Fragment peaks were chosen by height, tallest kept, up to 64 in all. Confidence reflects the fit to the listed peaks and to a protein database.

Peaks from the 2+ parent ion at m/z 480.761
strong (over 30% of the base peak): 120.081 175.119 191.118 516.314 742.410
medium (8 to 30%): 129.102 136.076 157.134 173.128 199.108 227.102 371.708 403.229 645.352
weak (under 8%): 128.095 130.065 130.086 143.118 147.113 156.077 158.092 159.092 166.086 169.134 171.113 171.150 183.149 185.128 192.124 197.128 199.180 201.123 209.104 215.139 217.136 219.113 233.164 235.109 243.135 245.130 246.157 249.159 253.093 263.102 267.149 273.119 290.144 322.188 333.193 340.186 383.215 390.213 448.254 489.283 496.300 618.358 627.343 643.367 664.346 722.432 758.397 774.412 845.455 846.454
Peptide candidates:
  AFPELLDR (99%)
Modifications: none
Elemental formula: C44H69N11O13
Monoisotopic mass: 959.5076 Da
Matched intensity: 65%
Backbone bonds with an ion: 6 of 7
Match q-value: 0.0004
Organism: Mus musculus
Precursor neutral mass: 959.507 Da
Residues the ladder does not order: A1-F2
Interpreted peaks:
ion	m/z
imm F	120.081
y4	516.314
a2	191.118
y1	175.119
y6	742.410
y6++	371.708
y5	645.352
int(PE-CO)	199.108
int(PE)	227.102
y3	403.229
b2	219.113
int(PEL)	340.186
int(EL-CO)	215.139
y5-H2O	627.343
y1-NH3	158.092
int(FP-CO)	217.136
y2	290.144
int(FP)	245.130
int(EL)	243.135
y2-NH3	273.119

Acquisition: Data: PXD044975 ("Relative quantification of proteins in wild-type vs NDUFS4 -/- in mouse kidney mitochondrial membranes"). The sample material stems from Mus musculus. Sample details: material: kidney mitochondrial membranes; genotype: wild type; health: healthy; time: age 4-5 weeks. Protease used: trypsin. The peptide ions were fragmented by HCD; the mass spectrometer was Q Exactive HF.